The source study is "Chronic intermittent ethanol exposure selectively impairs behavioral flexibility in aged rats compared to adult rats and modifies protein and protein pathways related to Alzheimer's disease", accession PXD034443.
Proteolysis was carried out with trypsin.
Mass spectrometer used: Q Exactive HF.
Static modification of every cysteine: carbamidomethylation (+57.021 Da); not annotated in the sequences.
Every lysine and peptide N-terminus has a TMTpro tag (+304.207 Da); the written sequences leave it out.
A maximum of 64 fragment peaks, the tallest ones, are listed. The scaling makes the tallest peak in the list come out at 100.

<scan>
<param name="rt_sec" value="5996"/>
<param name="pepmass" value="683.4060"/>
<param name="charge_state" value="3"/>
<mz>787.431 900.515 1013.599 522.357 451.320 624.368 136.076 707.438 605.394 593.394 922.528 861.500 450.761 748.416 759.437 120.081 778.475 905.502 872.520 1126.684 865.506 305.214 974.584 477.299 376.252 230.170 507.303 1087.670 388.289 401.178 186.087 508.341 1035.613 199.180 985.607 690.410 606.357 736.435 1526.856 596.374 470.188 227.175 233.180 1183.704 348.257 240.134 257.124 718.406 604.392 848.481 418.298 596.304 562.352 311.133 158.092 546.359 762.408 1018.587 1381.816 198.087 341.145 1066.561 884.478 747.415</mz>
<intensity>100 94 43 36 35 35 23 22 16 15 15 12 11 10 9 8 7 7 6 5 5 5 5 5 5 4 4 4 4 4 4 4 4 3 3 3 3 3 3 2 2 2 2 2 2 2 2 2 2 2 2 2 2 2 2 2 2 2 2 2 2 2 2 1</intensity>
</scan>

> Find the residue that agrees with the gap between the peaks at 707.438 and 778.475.
Difference 71.037, in line with alanine (A) (residue mass 71.037).

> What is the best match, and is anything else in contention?
#1 ATFYLLIGSANAAK, 99%

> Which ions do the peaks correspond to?
* 120.081 = immonium F
* 136.076 = immonium Y
* 158.092 = int AN-CO
* 186.087 = int AN
* 199.180 = int LL-CO
* 227.175 = int LL
* 257.124 = int ANA
* 305.214 = whole tag
* 348.257 = a1
* 376.252 = b1
* 451.320 = y1
* 477.299 = b2
* 522.357 = y2
* 593.394 = y3
* 596.374 = a3
* 606.357 = b3-H2O
* 624.368 = b3
* 690.410 = y4-NH3
* 707.438 = y4
* 759.437 = a4
* 778.475 = y5
* 787.431 = b4
* 848.481 = y6-NH3
* 865.506 = y6
* 872.520 = a5
* 900.515 = b5
* 905.502 = y7-NH3
* 922.528 = y7
* 985.607 = a6
* 1013.599 = b6
* 1018.587 = y8-NH3
* 1035.613 = y8
* 1126.684 = b7
* 1183.704 = b8
* 1526.856 = b12

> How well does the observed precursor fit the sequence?
The error is -0.1 ppm, given a calculated m/z of 683.4060.

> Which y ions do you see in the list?
y1, y2, y3, y4, y5, y6, y7 and y8.

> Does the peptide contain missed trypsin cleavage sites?
There are none.

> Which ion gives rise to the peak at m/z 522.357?
Ion y2 is the peak at m/z 522.357: the last 2 residues (AK), charge 1+.